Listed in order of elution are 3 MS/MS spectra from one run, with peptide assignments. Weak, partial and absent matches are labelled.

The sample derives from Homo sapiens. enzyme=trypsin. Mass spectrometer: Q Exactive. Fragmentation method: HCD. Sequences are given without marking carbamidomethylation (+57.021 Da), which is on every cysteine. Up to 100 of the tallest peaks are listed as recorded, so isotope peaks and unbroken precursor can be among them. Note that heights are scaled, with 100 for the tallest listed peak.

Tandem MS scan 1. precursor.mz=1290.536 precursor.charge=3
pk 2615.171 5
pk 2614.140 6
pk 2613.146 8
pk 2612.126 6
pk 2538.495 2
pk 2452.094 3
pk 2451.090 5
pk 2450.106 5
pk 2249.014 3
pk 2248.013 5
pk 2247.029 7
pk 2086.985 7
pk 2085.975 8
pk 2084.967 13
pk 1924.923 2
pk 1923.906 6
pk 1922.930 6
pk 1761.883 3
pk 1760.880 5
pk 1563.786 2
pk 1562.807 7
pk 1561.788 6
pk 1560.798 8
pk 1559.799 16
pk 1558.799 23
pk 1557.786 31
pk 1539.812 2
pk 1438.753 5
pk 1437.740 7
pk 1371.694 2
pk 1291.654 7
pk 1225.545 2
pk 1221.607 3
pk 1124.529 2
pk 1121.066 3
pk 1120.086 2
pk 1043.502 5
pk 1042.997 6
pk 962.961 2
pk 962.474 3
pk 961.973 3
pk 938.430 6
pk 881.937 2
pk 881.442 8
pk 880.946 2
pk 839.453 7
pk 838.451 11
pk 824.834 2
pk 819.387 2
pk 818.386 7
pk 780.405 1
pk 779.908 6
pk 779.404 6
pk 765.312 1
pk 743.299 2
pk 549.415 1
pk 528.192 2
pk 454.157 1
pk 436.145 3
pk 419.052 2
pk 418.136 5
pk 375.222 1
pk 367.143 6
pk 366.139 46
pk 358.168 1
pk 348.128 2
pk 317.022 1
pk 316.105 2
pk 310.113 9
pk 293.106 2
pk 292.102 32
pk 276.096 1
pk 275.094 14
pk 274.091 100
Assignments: nothing assigned
Suggested sequence: not identified

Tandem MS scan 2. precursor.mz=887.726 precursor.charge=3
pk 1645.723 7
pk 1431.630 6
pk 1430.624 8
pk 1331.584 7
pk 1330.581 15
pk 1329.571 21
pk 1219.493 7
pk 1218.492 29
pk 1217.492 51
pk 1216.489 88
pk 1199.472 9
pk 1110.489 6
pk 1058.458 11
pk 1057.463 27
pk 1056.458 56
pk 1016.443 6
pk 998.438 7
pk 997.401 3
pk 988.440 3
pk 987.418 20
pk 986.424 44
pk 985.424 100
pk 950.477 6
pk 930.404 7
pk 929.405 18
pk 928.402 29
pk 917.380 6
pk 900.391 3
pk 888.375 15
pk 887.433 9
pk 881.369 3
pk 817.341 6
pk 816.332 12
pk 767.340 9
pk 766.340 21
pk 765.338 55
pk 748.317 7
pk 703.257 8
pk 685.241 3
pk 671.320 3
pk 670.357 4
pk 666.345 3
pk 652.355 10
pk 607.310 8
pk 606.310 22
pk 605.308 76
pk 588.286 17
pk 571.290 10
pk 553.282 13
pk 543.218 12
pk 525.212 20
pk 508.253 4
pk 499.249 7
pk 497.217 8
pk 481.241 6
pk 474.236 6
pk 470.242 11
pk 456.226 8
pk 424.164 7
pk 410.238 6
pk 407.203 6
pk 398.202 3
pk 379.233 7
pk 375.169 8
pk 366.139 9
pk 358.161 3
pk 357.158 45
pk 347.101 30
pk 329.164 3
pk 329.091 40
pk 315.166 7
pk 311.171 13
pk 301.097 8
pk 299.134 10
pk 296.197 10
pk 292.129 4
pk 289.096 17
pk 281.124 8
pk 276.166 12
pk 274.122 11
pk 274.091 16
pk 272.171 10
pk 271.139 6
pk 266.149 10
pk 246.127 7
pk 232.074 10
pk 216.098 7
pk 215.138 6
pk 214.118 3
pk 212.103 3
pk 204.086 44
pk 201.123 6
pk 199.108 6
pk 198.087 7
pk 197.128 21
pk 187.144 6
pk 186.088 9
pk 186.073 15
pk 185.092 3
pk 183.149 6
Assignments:
276.17: y2 +TR
407.20: y3 +M
508.25: y4 +T
605.31: y5 +P
765.34: y6 +C
928.40: y7 +Y
985.42: y8 +G
1056.46: y9 +A
1216.49: y10 +C
1329.57: y11 +I
1430.62: y12 +T
1645.72: y14 +NT
347.10: b3 +EGC
543.22: b5 +PV
703.26: b6 +C
816.33: b7 +I
917.38: b8 +T
1016.44: b9 +V
588.29: y5-NH3
748.32: y6-NH3
1199.47: y10-NH3
329.09: b3-H2O
525.21: b5-H2O
685.24: b6-H2O
998.44: b9-H2O
187.14: int(IT-CO)
197.13: int(PV)
198.09: int(NT-H2O)
199.11: int(PT)
201.12: int(TV)
214.12: int(VN)
215.14: int(IT)
216.10: int(NT)
232.07: int(CA)
246.13: int(CI-CO)
274.12: int(CI)
289.10: int(CAG)
292.13: int(AGY)
315.17: int(TVN)
357.16: int(CPV)
375.17: int(CIT)
470.24: int(PVCI)
474.24: int(VCIT)
571.29: int(PVCIT)
670.36: int(PVCITV)
358.16: int(CPV) M+1
606.31: y5 M+1
607.31: y5 M+2
766.34: y6 M+1
767.34: y6 M+2
817.34: b7 M+1
929.41: y7 M+1
930.40: y7 M+2
986.42: y8 M+1
1057.46: y9 M+1
1058.46: y9 M+2
1217.49: y10 M+1
1218.49: y10 M+2
1219.49: y10 M+3
1330.58: y11 M+1
1331.58: y11 M+2
1431.63: y12 M+1
Suggested sequence: EGCPVCITVNTTICAGYCPTMTR
Certainty: very strong
Mods: only the fixed ones

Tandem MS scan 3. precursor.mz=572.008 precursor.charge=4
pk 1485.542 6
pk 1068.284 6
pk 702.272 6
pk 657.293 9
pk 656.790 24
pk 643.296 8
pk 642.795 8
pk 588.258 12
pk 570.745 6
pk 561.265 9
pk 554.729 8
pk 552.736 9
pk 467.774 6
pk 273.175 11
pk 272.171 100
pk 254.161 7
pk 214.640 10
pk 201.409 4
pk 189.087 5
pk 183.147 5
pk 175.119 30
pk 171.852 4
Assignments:
175.12: y1 +R
272.17: y2 +P
561.27: b5
588.26: b11^2+
656.79: b12^2+ +H
254.16: y2-H2O
189.09: int(ST)
702.27: int(PLTCDD)
273.18: y2 M+1
657.29: b12^2+ M+1
Suggested sequence: RSTTDCGGPKDHPLTCDDPR
Certainty: strong
Mods: only the fixed ones